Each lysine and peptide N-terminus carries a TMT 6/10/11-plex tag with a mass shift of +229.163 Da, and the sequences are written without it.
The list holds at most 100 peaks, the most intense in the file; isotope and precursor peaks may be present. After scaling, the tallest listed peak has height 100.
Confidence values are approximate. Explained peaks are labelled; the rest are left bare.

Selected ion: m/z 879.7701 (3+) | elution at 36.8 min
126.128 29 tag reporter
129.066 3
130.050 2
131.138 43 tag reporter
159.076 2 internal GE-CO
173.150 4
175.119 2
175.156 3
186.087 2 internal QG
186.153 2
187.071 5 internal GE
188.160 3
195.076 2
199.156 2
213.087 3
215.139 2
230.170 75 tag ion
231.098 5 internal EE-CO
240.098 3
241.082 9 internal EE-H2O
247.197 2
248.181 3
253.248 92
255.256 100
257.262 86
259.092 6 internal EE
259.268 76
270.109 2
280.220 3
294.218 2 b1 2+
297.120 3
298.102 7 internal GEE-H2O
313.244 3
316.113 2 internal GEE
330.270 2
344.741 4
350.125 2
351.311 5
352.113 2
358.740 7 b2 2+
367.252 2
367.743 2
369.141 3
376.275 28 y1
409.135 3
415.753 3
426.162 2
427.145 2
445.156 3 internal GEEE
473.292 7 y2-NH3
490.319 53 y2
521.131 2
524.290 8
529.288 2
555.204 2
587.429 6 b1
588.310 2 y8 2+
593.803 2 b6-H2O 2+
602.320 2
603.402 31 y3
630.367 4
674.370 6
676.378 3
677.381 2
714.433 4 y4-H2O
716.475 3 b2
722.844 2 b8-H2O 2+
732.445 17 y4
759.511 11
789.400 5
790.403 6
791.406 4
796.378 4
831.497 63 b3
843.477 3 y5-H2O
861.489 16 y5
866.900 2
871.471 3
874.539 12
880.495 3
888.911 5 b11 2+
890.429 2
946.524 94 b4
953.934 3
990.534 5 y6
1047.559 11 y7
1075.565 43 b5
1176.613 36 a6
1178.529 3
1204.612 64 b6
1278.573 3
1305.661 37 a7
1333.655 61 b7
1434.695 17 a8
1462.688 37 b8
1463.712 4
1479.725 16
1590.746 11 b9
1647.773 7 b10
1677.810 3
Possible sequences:
  KEDDEEEEQGEEEINK - 0.99
PTMs: only the fixed ones
Calculated monoisotopic mass: 2636.2910 Da
Matched intensity: 61%
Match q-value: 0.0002
Observed mass: 2636.288 Da
Order not shown by the fragments: none

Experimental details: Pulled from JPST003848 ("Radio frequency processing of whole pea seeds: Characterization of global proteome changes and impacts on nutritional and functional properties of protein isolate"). Source species: Lathyrus oleraceus subsp. oleraceus. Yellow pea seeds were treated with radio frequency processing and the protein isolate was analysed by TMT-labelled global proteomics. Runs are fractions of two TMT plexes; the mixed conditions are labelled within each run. Conditions of this sample: material: seed protein isolate. The protease used was trypsin. Acquired on Q Exactive.